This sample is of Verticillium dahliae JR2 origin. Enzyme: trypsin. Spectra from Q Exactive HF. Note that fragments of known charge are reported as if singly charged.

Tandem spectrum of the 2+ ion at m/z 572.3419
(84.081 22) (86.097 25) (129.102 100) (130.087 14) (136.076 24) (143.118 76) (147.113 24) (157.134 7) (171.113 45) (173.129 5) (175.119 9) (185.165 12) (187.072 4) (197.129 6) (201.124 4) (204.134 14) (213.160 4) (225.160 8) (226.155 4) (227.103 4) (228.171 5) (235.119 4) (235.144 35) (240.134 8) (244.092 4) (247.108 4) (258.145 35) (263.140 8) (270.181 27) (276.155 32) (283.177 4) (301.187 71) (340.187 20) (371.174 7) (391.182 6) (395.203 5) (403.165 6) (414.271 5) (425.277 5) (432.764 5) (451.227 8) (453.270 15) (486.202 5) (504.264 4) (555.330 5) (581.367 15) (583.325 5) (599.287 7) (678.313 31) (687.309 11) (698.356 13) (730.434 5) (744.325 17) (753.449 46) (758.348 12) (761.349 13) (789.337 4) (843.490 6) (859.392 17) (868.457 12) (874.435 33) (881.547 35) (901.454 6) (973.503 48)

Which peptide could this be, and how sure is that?
YVKPELLPGK
Certainty: 99%

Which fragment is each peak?
84.081 (imm. K-NH3), 86.097 (imm. L/I), 129.102 (y1-H2O), 130.087 (y1-NH3), 136.076 (imm. Y), 147.113 (y1), 204.134 (y2), 235.144 (a2), 263.140 (b2), 283.177 (y3-H2O), 301.187 (y3), 340.187 (PEL internal), 414.271 (y4), 432.764 (y8-NH3 2+), 453.270 (PELL internal), 753.449 (y7), 843.490 (b7), 881.547 (y8)

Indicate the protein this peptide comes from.
Heat shock protein Hsp88 (BJF96_g2480, A0A2J8CB36), residues 446 to 455.

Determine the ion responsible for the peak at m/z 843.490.
m/z 843.490 is labelled b7, which refers to the first 7 residues (YVKPELL), charge 1+.

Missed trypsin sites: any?
Count: 0.